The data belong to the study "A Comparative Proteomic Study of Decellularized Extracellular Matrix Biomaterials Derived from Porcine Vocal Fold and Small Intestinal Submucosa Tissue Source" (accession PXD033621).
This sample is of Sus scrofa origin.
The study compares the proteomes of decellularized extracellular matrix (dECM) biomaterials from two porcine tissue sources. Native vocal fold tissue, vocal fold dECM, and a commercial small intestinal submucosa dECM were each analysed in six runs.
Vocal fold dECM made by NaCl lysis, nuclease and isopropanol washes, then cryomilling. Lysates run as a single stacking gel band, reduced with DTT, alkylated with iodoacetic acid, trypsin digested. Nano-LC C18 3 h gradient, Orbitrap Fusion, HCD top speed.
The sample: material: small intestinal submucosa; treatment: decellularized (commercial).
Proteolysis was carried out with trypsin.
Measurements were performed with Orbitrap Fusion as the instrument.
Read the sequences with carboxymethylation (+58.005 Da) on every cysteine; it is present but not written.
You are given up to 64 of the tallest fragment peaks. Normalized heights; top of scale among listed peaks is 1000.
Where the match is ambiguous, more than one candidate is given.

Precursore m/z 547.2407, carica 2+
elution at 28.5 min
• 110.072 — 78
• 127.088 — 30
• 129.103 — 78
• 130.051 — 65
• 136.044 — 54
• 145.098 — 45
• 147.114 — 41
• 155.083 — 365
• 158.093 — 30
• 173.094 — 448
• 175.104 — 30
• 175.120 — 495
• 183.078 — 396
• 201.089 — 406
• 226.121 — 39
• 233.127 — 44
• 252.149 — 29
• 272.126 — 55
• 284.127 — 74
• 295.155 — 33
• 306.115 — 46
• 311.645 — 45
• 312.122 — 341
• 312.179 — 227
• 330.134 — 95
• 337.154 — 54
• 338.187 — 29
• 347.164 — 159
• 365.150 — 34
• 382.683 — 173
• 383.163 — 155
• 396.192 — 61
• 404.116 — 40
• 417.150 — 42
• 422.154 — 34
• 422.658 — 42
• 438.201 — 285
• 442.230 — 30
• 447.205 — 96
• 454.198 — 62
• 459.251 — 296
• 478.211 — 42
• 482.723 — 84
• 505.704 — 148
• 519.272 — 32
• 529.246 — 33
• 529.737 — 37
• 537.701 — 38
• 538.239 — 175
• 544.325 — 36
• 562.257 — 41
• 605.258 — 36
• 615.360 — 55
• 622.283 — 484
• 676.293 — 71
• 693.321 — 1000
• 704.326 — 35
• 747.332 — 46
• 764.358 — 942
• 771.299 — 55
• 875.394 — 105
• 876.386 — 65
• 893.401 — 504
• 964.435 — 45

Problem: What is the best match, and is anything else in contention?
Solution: EAEAAM(+31.99)FHR (confidence 90%)

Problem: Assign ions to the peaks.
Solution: {"175.120": "y1", "312.179": "y2", "459.251": "y3", "622.283": "y4", "311.645": "y4²⁺", "693.321": "y5", "347.164": "y5²⁺", "764.358": "y6", "382.683": "y6²⁺", "893.401": "y7", "447.205": "y7²⁺", "964.435": "y8", "482.723": "y8²⁺", "201.089": "b2", "330.134": "b3", "158.093": "y1-NH3", "295.155": "y2-NH3", "605.258": "y4-NH3", "676.293": "y5-NH3", "747.332": "y6-NH3", "875.394": "y7-H2O", "438.201": "y7-H2O²⁺", "183.078": "b2-H2O", "312.122": "b3-H2O", "383.163": "b4-H2O", "454.198": "b5-H2O", "173.094": "a2", "538.239": "precursor-H2O²⁺", "272.126": "int AEA", "306.115": "int AAM(+31.99)", "110.072": "imm. H"}

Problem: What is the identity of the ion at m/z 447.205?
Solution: Ion: y7²⁺. m/z: 447.205. Corresponds to the last 7 residues (EAAMFHR), charge 2+.

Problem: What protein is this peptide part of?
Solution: Multifunctional fusion protein (PKM, A0A8D0Y5R0), residues 990 to 998.